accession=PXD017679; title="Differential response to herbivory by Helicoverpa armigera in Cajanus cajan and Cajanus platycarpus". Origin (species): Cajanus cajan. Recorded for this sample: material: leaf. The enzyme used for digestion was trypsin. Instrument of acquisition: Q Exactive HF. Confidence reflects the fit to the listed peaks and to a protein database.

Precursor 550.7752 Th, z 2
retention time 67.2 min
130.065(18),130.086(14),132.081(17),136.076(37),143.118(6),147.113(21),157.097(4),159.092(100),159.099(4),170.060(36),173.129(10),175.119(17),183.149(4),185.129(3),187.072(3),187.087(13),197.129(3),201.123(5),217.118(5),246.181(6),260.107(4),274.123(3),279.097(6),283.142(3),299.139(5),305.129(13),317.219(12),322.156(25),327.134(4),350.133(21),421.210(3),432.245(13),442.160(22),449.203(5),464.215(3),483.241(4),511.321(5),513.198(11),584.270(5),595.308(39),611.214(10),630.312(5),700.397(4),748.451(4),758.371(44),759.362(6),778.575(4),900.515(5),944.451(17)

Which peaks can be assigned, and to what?
147.113 is y1 +K, 246.181 is y2 +V, 317.219 is y3 +A, 432.245 is y4 +D, 595.308 is y5 +Y, 758.371 is y6 +Y, 944.451 is y7 +W, 157.097 is b2 +GV, 130.086 is y1-NH3, 464.215 is y7-NH3++, 187.072 is internal DA, 279.097 is internal YD, 299.139 is internal YY-CO, 327.134 is internal YY, 350.133 is internal YDA, 442.160 is internal YYD, 449.203 is internal YDAV, 513.198 is internal YYDA, 136.076 is imm Y, 159.092 is imm W

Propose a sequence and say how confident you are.
GVWYYDAVK - 99%

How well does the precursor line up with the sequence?
The mass error is +1.8 ppm, as the calculated m/z is 550.7742.

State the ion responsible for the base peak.
The peak at m/z 159.092 is imm W: the immonium ion of tryptophan.

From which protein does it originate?
Gibberellin receptor GID1 (KK1_007749, A0A151U6Y5), residues 271 to 279.